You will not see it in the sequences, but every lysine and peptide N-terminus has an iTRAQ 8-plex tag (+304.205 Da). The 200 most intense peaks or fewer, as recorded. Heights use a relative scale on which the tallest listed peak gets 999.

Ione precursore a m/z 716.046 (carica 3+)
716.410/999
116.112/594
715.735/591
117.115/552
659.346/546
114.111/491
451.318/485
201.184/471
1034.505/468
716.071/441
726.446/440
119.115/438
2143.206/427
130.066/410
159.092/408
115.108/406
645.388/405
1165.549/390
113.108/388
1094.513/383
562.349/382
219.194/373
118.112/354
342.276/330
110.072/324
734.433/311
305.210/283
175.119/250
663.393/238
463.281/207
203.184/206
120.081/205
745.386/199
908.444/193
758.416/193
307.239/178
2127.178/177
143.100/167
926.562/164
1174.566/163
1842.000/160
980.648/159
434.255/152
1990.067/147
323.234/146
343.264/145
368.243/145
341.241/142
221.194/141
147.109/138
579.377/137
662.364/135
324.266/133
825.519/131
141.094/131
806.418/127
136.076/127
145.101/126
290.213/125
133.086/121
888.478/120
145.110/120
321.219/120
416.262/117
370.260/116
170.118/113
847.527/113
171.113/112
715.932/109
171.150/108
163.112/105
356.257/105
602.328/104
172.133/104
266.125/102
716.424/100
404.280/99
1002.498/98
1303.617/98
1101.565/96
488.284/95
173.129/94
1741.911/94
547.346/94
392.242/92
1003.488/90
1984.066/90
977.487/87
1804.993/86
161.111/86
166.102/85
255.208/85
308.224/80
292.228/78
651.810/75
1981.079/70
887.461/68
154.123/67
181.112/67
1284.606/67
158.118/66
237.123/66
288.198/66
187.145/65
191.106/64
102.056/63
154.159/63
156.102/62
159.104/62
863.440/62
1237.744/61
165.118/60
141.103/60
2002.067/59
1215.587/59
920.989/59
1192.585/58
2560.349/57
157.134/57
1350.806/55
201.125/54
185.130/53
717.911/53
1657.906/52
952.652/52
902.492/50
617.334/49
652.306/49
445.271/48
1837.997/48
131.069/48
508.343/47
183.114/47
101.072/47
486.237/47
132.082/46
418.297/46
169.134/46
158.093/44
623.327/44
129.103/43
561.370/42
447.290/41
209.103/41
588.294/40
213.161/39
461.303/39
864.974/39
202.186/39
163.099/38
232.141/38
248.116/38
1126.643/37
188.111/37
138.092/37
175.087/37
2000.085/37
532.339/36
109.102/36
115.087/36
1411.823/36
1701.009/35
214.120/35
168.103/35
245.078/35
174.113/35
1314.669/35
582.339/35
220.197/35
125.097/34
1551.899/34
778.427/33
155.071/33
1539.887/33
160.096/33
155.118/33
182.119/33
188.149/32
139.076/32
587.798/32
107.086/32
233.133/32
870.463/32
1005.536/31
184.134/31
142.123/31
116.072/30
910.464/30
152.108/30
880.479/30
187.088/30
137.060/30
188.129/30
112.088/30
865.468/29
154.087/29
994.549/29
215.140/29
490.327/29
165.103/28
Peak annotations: [(451.318, "y1"), (579.377, "y2"), (726.446, "y3"), (825.519, "y4"), (926.562, "y5"), (434.255, "b1"), (547.346, "b2"), (662.364, "b3"), (806.418, "b5"), (863.440, "b6"), (977.487, "b7"), (1034.505, "b8"), (561.370, "y2-H2O"), (562.349, "y2-NH3"), (1303.617, "b10-H2O"), (778.427, "a5"), (101.072, "immonium Q"), (102.056, "immonium E"), (159.092, "immonium W"), (113.108, "reporter ion"), (114.111, "reporter ion"), (115.108, "reporter ion"), (116.112, "reporter ion"), (117.115, "reporter ion"), (118.112, "reporter ion"), (119.115, "reporter ion"), (160.096, "immonium W isotope")]
Rank 1: EIDGSGNGWTVFQK
Confidence: 99%
Intensity explained: 27%; Bond coverage: 12 of 13; Source protein: Fibrinogen gamma chain (FGG, P02679); Position in protein: 209-222; Species: Homo sapiens; Observed mass: 2145.116 Da; Termini: one end was not made by the enzyme; Residues the ladder does not order: G4-S5

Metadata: This one is from Homo sapiens. Protein digestion was performed with trypsin. Tandem mass spectra were obtained on Q Exactive. Fragments with a clear isotope pattern were recalculated as singly charged ions.